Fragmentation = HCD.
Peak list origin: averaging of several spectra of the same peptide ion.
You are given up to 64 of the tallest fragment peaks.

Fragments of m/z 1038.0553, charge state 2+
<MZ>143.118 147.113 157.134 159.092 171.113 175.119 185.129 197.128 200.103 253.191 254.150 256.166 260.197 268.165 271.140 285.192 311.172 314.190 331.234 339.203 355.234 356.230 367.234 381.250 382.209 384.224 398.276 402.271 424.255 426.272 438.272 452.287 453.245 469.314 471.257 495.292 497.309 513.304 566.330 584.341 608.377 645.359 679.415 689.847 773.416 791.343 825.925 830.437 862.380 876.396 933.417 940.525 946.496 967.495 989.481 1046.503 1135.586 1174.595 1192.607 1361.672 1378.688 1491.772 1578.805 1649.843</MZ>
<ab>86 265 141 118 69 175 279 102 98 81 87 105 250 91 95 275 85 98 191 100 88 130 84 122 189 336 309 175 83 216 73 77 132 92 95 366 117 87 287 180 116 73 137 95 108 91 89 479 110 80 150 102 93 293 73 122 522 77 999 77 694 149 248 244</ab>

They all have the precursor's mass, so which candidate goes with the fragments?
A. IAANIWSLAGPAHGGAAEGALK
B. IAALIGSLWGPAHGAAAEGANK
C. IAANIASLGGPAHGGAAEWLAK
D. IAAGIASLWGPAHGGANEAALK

(D)
The number of matched b and y ions is 8 for A, 3 for B, 4 for C and 21 for D.

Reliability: 99%
Peak labels:
| m/z | ion |
|---|---|
| 143.118 | internal GI-CO |
| 147.113 | y1 |
| 157.134 | a2 |
| 159.092 | imm(W) |
| 171.113 | internal GI |
| 185.129 | b2 |
| 200.103 | internal AAG |
| 256.166 | b3 |
| 260.197 | y2 |
| 331.234 | y3 |
| 398.276 | a5 |
| 402.271 | y4 |
| 426.272 | b5 |
| 469.314 | a6 |
| 497.309 | b6 |
| 513.304 | y5-H2O |
| 566.330 | b7-H2O |
| 584.341 | b7 |
| 645.359 | y6 |
| 679.415 | b8-H2O |
| 689.847 | y14++ |
| 773.416 | y8 |
| 830.437 | y9 |
| 940.525 | b10 |
| 967.495 | y10 |
| 1135.586 | y12 |
| 1174.595 | y13-H2O |
| 1192.607 | y13 |
| 1361.672 | y14-NH3 |
| 1378.688 | y14 |
| 1491.772 | y15 |
| 1578.805 | y16 |
| 1649.843 | y17 |